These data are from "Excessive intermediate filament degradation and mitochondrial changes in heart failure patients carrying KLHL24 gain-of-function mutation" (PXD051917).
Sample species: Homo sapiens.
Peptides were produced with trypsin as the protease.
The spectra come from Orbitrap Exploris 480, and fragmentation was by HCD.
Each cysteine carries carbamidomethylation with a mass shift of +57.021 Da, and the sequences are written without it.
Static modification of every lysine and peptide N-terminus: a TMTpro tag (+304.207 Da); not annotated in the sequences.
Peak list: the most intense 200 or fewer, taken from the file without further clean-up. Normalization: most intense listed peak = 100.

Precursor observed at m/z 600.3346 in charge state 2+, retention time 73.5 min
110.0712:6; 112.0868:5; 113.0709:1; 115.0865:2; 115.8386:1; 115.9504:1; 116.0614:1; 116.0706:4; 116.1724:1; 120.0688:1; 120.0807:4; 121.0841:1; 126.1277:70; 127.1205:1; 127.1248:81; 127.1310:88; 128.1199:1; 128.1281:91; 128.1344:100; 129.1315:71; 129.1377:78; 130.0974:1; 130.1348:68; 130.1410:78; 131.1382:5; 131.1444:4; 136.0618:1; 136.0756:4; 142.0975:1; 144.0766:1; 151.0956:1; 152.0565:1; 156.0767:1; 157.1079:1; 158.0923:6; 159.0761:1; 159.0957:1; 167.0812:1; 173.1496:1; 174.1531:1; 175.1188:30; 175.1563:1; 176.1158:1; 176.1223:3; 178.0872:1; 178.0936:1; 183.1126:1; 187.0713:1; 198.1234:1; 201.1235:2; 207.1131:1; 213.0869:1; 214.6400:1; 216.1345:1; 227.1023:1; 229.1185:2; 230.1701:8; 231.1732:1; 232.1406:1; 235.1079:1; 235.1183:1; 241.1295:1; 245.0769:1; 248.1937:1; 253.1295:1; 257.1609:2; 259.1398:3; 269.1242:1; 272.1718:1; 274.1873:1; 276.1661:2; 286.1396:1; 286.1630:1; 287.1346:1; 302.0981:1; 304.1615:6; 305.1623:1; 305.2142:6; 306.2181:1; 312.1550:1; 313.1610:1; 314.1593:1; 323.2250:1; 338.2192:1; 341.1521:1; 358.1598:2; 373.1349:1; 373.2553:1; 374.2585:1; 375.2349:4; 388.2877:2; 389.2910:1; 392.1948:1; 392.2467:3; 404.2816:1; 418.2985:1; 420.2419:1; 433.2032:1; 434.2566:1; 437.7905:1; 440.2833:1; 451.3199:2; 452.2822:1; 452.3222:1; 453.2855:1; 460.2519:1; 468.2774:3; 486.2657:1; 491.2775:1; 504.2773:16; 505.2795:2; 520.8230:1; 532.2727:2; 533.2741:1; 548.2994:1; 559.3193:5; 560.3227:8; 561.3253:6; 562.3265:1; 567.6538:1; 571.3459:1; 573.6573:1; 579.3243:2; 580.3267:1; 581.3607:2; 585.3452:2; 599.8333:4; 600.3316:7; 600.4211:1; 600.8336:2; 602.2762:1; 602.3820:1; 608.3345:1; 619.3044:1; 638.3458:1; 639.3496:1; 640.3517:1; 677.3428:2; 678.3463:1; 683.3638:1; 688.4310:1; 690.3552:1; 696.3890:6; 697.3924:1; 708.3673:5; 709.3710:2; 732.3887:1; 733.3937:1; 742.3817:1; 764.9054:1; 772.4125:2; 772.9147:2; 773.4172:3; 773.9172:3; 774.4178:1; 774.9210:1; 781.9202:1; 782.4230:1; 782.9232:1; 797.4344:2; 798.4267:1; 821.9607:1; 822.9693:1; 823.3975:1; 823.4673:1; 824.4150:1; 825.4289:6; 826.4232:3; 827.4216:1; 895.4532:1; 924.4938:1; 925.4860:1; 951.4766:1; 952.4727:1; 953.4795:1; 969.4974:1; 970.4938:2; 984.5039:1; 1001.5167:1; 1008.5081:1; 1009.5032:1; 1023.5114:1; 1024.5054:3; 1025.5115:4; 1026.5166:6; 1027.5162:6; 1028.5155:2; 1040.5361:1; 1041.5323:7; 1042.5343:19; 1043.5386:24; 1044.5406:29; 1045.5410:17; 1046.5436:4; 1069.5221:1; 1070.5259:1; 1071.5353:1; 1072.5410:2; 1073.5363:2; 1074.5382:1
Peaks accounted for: reporter ion at 128.13; reporter ion at 128.13; reporter ion at 127.13; reporter ion at 127.12; reporter ion at 130.14; reporter ion at 129.14; reporter ion at 129.13; reporter ion at 126.13; reporter ion at 130.13; y1 at 175.12; y4 at 504.28; precursor++ at 600.33; b3 at 696.39; b4 at 825.43; y1-NH3 at 158.09; tag ion at 305.21; reporter ion at 131.14; immonium R-NH3 at 112.09; y3 at 375.23; immonium Y at 136.08; reporter ion at 131.14; y2-NH3 at 259.14; b1 at 468.28; y1 13C at 176.12; precursor++ 13C at 600.83; y4 13C at 505.28; b2 at 581.36; y2 at 276.17; a4 at 797.43; int IDE at 358.16; a1 at 440.28; y1-H2O at 157.11; b3 13C at 697.39; y4-H2O at 486.27; b5 at 924.49; tag ion 13C at 306.22; y6 at 732.39; y5-NH3 at 602.28; y5 at 619.30; reporter ion at 127.12; y1-NH3 13C at 159.10; y6 13C at 733.39
Best hit: YIDEVTR 99%
Molecular formula: C47[13C]7H87N11[15N]2O17 | Bonds covered: 6 of 6 | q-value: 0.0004 | Protein: Voltage-dependent calcium channel subunit alpha-2/delta-2 (CACNA2D2, Q9NY47) | Residues: 617-623 | Organism: Homo sapiens | Precursor neutral mass: 1198.655 Da | Residues whose order the peaks leave open: none
Another precursor seems to contribute: FADGEVVR (2+, m/z 598.83): y2 at 274.19; y3 at 373.26; y5 at 559.32; b3 at 638.35; b5 at 824.42